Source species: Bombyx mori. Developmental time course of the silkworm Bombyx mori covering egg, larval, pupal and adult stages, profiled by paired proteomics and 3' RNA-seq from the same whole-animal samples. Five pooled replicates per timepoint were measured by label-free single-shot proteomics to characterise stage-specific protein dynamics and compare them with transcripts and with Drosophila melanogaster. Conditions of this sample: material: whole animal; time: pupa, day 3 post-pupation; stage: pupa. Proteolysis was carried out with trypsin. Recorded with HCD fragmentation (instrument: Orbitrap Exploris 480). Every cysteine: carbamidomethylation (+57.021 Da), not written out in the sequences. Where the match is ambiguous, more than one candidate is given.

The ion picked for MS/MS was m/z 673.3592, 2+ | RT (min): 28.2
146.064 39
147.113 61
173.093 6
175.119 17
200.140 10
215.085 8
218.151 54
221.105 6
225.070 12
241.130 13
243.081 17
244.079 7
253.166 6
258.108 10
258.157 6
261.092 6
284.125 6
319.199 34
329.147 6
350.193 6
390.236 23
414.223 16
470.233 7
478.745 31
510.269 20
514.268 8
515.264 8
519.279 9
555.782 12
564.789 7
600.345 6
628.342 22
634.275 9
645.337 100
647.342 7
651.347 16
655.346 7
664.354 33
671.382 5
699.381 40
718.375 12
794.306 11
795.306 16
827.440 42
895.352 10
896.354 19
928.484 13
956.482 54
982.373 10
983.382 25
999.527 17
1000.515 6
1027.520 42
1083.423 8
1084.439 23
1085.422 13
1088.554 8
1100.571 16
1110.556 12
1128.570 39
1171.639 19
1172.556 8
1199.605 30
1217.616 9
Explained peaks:
y1 147.113
y2 218.151
b8 956.482
b9 1027.520
b7 827.440
b6 699.381
b10 1128.570
y3 319.199
p-H2O(2+) 664.354
b8(2+) 478.745
b11 1199.605
y4 390.236
b5 628.342
a9 999.527
b7(2+) 414.223
a10 1100.571
a8 928.484
b2-NH3 241.130
y7 718.375
b10-H2O 1110.556
b10-H2O(2+) 555.782
y2-H2O 200.140
int EQ 258.108
y5 519.279
b4 515.264
b9(2+) 514.268
y10 1088.554
b10(2+) 564.789
b8-NH3(2+) 470.233
y6 647.342
a5 600.345
b6(2+) 350.193
int AT 173.093
int AQE 329.147
b2 258.157
a6 671.382
Peptide call: TREQLAQEATAK
Estimated probability: 99%
Chemical formula: C55H96N18O21 | Calculated monoisotopic mass: 1344.6997 Da | Intensity explained: 62%